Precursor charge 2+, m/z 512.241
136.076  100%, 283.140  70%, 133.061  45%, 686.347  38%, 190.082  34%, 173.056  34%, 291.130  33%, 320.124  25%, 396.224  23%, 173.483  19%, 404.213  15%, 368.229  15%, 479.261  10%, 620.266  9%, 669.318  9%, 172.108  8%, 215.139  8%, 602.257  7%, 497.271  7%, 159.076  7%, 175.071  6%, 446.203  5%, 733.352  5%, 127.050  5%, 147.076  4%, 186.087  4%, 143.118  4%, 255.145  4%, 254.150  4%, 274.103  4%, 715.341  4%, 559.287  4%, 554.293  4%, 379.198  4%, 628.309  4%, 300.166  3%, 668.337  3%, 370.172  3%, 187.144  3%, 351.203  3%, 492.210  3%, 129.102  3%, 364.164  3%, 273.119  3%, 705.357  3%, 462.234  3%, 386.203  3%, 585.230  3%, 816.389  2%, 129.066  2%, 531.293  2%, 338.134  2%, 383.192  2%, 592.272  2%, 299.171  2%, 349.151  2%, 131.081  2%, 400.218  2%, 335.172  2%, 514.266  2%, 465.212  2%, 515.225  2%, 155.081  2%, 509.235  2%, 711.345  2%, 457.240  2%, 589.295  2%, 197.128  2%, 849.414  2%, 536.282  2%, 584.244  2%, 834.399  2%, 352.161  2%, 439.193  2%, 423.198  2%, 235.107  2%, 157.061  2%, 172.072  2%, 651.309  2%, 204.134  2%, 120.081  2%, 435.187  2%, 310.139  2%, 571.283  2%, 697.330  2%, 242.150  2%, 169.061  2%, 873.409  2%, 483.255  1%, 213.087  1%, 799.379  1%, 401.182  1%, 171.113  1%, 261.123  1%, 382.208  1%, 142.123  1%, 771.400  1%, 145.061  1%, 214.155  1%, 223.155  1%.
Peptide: ASDQFAQEK
Est. probability: 0.85
Not ruled out: another sequence or form, 0.15
Mods: none | Formula: C43H66N12O17 | Calculated monoisotopic mass: 1022.4669 Da | Intensity explained: 9% | Bonds covered: 3 of 8 | Taxon: Chlamydomonas reinhardtii | Order not shown by the fragments: A1-S2, Q4-A6, Q7-K9
Annotation: 404.213 is y3 | 159.076 is b2 | 274.103 is b3 | 620.266 is b6 | 129.102 is y1-H2O | 386.203 is y3-H2O | 457.240 is y4-H2O | 733.352 is y6-NH3 | 602.257 is b6-H2O | 131.081 is a2 | 592.272 is a6 | 120.081 is immonium F

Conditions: Source species: Chlamydomonas reinhardtii. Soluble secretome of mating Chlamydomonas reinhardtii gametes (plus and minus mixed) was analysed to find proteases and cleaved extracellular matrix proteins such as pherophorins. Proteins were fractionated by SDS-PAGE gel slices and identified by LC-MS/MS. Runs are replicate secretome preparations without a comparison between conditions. Experimental condition: material: soluble secretome of mating gametes; extract: SDS-PAGE gel slice, tryptic digest. Protease for the digest: trypsin. MS instrument: Orbitrap Fusion | fragmentation: HCD.